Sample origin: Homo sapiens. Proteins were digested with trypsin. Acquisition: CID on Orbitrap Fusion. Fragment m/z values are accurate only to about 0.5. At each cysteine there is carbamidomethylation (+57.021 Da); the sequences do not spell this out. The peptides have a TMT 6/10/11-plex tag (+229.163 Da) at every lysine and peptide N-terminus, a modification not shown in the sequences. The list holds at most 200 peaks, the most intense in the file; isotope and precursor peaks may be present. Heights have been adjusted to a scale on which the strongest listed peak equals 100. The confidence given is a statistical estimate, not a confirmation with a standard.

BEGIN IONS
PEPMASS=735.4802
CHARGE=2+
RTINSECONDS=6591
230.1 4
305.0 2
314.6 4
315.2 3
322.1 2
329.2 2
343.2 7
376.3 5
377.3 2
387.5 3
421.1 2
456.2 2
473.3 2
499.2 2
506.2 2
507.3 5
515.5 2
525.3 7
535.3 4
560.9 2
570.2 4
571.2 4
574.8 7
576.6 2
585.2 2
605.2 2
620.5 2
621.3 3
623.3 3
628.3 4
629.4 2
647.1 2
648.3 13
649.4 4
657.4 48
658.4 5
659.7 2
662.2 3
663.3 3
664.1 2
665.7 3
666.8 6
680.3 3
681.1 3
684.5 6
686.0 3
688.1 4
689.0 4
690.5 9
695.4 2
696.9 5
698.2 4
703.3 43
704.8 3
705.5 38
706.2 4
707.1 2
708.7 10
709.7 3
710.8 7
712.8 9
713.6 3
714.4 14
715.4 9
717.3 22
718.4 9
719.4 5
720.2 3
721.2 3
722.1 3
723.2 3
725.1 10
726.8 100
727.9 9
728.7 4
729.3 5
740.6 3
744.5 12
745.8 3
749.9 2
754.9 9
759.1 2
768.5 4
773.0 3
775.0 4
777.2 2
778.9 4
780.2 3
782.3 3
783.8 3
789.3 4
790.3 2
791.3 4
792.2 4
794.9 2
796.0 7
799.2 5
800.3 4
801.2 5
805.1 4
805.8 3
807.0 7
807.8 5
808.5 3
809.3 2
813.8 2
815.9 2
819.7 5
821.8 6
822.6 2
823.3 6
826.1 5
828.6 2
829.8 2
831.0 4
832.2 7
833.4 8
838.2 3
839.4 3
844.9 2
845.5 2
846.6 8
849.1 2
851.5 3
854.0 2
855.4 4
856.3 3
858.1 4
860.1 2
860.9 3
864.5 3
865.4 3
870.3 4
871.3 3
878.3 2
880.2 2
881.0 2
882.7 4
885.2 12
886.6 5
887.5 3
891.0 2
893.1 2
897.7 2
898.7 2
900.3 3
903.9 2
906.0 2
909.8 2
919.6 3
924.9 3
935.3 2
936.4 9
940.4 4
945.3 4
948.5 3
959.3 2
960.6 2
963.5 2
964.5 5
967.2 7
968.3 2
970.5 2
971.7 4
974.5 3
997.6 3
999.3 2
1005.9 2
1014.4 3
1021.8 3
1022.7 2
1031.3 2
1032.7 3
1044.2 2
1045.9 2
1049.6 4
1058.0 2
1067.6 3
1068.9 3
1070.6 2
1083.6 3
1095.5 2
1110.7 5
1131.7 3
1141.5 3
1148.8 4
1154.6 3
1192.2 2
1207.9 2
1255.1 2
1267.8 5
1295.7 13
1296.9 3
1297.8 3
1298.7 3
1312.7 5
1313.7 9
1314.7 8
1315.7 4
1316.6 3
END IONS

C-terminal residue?
R (arginine).

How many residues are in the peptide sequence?
Residues: 10.

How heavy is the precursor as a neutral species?
The calculation (m/z − 1.00728) × 2 returns 1468.946 Da.

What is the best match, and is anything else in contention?
LINRPIIVFR (99%)

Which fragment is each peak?
a1 (315.2), b1 (343.2), y3 (421.1), b2 (456.2), parent-H2O²⁺ (726.8), y6 (744.5), b6 (936.4), b7 (1049.6), b8 (1148.8), b9 (1295.7), b9 iso1 (1296.9)

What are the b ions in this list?
b1, b2, b6, b7, b8 and b9.

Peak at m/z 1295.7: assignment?
m/z: 1295.7 | Ion: b9 | Description: the first 9 residues (LINRPIIVF), charge 1+

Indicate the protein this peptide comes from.
Fascin (FSCN1, Q16658), residues 380 to 389.

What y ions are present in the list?
y3 and y6.